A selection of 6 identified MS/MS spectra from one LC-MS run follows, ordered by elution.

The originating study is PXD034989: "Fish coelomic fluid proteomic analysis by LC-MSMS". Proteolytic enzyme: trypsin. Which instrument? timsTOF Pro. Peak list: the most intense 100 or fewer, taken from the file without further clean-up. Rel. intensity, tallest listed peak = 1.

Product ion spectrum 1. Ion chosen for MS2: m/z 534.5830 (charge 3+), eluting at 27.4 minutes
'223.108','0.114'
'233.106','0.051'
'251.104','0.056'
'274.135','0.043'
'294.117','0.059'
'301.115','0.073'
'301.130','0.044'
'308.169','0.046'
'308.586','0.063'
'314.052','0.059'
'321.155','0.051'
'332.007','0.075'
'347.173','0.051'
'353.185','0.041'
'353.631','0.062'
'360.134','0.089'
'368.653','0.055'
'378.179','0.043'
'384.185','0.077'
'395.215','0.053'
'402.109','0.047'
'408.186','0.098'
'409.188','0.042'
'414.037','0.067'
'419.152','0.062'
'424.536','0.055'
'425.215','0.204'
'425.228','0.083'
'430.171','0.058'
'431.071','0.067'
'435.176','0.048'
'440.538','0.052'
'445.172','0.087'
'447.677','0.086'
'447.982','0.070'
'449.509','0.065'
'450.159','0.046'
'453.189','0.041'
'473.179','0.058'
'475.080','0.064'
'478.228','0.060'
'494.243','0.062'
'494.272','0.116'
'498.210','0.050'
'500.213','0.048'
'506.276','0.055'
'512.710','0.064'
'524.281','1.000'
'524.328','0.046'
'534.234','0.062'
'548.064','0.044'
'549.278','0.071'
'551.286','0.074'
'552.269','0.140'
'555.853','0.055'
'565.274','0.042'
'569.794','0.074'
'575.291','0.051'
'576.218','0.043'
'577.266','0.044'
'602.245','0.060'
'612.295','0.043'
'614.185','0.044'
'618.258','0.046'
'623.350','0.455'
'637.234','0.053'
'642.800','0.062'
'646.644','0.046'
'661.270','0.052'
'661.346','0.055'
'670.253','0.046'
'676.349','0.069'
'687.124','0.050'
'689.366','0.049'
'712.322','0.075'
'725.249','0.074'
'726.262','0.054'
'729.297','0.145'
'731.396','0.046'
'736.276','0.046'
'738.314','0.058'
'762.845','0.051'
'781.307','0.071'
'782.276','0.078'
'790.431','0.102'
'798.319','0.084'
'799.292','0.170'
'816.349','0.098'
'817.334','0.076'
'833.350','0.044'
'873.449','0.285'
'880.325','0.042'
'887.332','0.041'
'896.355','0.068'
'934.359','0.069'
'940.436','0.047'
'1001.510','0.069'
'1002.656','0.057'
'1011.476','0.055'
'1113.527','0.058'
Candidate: GNEYHQSYVVSYR
Confidence in the match: high, 99%
Alternatives: nothing close
Annotated peaks:
y_3	425.215
y_4	524.281
y_5	623.350
y_7	873.449
y_8	1001.510
y_9(2+)	569.794
b_3	301.115
b_6	729.297
y_2-17	321.155
y_3-17	408.186
y_4-18	506.276
y_10-17(2+)	642.800
b_7-18	798.319
b_7-17	799.292
internal EYH	430.171
internal QSYV	478.228
y_3-17 M+1	409.188

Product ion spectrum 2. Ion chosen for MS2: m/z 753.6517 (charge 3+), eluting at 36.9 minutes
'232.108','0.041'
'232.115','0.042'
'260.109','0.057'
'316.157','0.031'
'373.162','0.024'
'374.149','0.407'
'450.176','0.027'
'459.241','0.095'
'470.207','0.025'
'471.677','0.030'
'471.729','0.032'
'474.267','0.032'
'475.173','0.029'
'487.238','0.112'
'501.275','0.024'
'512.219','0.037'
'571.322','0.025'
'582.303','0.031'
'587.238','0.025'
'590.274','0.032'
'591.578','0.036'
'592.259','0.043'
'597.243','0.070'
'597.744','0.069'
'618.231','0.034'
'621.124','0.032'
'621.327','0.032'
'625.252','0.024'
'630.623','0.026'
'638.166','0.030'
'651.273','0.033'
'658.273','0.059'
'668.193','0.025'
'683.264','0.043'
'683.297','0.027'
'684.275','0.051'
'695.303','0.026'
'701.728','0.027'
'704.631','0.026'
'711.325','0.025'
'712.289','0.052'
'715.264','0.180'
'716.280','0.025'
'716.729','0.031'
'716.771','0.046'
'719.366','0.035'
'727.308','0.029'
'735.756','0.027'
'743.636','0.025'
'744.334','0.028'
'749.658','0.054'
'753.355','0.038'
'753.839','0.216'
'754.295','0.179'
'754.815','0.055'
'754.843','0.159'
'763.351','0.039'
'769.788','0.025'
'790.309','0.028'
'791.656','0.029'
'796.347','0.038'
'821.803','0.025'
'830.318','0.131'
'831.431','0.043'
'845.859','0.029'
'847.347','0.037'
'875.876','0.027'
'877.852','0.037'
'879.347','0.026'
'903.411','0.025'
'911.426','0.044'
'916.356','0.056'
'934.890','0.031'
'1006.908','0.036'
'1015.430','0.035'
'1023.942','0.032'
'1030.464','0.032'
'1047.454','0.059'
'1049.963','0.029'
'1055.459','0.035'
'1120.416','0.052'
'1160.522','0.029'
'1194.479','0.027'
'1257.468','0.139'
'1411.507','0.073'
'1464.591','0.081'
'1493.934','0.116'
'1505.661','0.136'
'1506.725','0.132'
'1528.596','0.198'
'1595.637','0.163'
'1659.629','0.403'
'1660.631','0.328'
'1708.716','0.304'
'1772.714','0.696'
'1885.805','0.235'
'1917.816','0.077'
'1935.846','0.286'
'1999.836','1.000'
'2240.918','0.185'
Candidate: C(+57.02)VNIIMVGDHGM(+15.99)EEAHC(+57.02)DR
Confidence in the match: high, 99%
Alternatives: nothing close
Annotated peaks:
y_3	450.176
y_4	587.238
y_5	658.273
y_7	916.356
y_9	1120.416
y_10	1257.468
y_12(2+)	715.264
y_13	1528.596
y_14	1659.629
y_14(2+)	830.318
y_15	1772.714
y_16	1885.805
y_17	1999.836
y_18(2+)	1049.963
b_2	260.109
b_3	374.149
b_4	487.238
y_12-18	1411.507
y_12-64(2+)	683.264
y_13-64	1464.591
y_14-64	1595.637
y_14-17(2+)	821.803
y_15-64	1708.716
y_15-18(2+)	877.852
y_16-17(2+)	934.890
y_17-64	1935.846
b_4-17	470.207
b_5-18	582.303
b_11-17(2+)	590.274
a_2	232.115
a_4	459.241
y_14 M+1	1660.631

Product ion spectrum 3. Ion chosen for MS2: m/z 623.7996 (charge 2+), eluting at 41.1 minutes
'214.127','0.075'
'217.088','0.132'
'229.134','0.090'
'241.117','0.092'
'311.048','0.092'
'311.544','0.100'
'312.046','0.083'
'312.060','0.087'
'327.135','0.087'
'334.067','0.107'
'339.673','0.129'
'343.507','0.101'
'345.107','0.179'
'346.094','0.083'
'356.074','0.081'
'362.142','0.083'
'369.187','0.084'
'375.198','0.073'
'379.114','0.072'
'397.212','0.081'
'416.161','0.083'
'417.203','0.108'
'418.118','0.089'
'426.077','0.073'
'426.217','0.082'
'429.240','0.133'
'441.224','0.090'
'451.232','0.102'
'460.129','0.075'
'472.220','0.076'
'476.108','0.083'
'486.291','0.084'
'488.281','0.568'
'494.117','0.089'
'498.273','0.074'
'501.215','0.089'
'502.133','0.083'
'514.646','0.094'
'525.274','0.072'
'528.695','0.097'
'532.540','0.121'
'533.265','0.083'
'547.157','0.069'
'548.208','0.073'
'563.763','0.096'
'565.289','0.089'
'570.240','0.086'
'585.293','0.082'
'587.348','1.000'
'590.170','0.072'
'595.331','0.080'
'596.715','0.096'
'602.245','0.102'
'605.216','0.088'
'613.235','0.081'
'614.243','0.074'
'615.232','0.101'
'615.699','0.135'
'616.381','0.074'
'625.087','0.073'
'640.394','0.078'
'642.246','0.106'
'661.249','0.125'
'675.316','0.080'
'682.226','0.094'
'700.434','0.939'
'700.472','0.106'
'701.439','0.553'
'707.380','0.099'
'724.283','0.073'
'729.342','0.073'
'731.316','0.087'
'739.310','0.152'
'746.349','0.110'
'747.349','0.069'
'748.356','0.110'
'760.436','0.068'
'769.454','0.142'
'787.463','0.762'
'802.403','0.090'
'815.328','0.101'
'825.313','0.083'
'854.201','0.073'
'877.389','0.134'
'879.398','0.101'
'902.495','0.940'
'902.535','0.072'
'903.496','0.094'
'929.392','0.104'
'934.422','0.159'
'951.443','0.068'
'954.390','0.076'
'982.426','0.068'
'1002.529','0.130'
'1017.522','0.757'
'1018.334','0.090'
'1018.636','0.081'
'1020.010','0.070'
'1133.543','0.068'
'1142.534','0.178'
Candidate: NDDDSLVLEAR
Confidence in the match: high, 99%
Alternatives: nothing close
Annotated peaks:
y_3	375.198
y_4	488.281
y_5	587.348
y_6	700.434
y_7	787.463
y_8	902.495
y_9	1017.522
b_3	345.107
b_4	460.129
b_5	547.157
y_7-18	769.454
b_6-18	642.246
y_6 M+1	701.439
y_8 M+1	903.496

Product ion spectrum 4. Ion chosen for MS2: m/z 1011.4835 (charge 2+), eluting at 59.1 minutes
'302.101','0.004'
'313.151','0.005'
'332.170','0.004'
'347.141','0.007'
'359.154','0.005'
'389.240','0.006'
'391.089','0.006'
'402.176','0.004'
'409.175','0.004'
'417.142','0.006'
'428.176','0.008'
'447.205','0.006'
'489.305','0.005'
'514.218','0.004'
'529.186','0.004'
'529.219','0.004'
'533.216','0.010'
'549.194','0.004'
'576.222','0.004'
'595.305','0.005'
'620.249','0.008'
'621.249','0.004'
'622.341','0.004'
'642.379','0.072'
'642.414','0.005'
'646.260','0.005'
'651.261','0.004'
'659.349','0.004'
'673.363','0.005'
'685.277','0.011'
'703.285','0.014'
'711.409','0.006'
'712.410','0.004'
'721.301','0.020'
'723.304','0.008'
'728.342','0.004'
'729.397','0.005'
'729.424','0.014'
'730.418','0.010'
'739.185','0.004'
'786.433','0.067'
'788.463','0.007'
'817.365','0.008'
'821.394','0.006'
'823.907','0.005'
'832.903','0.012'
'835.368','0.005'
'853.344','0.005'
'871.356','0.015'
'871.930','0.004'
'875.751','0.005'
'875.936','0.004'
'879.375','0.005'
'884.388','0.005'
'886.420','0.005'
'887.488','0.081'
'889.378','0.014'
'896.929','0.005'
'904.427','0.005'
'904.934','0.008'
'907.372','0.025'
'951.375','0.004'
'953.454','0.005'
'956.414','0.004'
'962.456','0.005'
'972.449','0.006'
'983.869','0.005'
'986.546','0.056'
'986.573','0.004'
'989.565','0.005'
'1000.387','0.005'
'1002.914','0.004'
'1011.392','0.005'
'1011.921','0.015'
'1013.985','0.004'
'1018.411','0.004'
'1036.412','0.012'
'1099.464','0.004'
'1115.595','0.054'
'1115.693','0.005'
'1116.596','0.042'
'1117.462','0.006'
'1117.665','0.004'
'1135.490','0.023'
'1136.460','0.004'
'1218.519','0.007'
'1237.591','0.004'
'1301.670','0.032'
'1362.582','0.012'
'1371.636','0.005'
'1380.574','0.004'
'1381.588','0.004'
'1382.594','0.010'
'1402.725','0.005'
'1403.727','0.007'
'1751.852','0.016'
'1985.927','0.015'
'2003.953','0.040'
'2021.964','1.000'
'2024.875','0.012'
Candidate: VDGSSSSTWEVTGSPGVLEK
Confidence in the match: fairly high, 90%
Alternatives: nothing close
Annotated peaks:
y_3	389.240
y_6	642.379
y_7	729.424
y_8	786.433
y_9	887.488
y_10	986.546
y_11	1115.595
y_12	1301.670
y_13	1402.725
y_17(2+)	875.936
y_18(2+)	904.427
b_4	359.154
b_6	533.216
b_7	620.249
b_8	721.301
b_9	907.372
b_10	1036.412
b_11	1135.490
b_14	1380.574
y_7-18	711.409
y_16-17(2+)	823.907
y_19-17(2+)	953.454
b_5-18	428.176
b_8-18	703.285
b_9-18	889.378
b_10-18	1018.411
b_11-18	1117.462
b_12-18	1218.519
b_14-18	1362.582
p	2021.964
b_7 M+1	621.249
y_7-18 M+1	712.410
y_18(2+) M+1	904.934
y_11 M+1	1116.596
b_14 M+1	1381.588
y_13 M+1	1403.727

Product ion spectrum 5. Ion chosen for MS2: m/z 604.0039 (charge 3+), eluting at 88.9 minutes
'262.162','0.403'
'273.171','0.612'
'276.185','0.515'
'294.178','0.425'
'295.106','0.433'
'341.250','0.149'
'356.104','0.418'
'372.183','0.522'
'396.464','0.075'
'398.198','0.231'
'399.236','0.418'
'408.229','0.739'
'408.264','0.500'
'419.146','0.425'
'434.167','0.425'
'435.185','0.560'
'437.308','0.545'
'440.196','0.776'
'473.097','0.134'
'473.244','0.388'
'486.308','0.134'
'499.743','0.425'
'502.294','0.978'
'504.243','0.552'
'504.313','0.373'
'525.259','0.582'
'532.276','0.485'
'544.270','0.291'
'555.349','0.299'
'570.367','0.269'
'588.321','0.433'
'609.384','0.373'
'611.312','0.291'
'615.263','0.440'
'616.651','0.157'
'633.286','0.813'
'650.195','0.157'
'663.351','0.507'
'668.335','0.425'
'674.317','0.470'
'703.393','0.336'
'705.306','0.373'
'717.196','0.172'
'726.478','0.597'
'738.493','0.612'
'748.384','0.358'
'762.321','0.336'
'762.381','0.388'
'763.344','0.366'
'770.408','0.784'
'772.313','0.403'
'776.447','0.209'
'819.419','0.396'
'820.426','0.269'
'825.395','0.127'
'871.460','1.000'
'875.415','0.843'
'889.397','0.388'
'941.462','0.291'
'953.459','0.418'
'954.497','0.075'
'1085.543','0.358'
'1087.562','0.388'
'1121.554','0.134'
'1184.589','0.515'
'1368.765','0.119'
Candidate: GIISALAVPLLEEENNK
Confidence in the match: fairly high, 90%
Alternatives: nothing close
Annotated peaks:
y_4	504.243
y_5	633.286
y_6	762.321
y_7	875.415
y_9	1085.543
y_12	1368.765
b_6	555.349
y_5-18	615.263

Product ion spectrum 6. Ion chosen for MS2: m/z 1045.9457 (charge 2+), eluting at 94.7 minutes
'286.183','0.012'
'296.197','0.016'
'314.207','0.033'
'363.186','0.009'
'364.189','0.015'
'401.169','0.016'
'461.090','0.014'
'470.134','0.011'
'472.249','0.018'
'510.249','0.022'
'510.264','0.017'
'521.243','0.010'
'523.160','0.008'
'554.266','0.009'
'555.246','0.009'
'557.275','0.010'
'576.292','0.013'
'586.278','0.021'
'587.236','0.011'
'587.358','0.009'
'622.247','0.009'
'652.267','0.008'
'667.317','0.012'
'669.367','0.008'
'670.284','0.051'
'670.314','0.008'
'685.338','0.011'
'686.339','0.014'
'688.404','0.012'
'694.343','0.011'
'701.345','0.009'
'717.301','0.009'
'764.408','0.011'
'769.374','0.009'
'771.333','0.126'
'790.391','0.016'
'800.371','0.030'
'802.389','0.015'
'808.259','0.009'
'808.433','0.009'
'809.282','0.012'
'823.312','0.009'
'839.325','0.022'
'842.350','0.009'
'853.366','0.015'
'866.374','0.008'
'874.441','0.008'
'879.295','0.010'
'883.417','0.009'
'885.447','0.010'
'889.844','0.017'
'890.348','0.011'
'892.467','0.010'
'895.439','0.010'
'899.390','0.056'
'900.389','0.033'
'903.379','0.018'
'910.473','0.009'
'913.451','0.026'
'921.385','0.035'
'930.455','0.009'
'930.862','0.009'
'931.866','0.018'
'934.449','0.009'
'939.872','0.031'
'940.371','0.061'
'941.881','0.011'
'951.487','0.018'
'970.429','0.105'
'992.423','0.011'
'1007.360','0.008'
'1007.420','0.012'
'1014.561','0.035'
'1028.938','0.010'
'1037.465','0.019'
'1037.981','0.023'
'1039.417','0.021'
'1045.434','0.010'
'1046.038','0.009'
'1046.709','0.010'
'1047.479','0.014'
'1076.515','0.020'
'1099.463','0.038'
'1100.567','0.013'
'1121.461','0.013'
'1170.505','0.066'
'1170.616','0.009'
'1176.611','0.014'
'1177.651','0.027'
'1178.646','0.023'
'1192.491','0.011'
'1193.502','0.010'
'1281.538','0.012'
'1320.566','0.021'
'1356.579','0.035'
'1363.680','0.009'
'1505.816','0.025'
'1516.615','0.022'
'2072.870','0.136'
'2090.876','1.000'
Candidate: VLTTC(+57.02)C(+57.02)GEAEAQTC(+57.02)FDTK
Confidence in the match: high, 99%
Alternatives: nothing close
Annotated peaks:
y_3	363.186
y_4	510.249
y_5	670.284
y_6	771.333
y_7	899.390
y_8	970.429
y_9	1099.463
y_10	1170.505
y_12	1356.579
y_13	1516.615
y_16(2+)	939.872
b_3	314.207
b_8	921.385
b_9	992.423
b_10	1121.461
b_11	1192.491
b_12	1320.566
y_5-18	652.267
y_11-18	1281.538
y_16-18(2+)	930.862
b_3-18	296.197
b_5-18	557.275
b_6-18	717.301
b_8-18	903.379
p	2090.876
internal EAEA	401.169
internal TTC(+57.02)C(+57.02)	523.160
y_7 M+1	900.389
y_16(2+) M+1	940.371
b_11 M+1	1193.502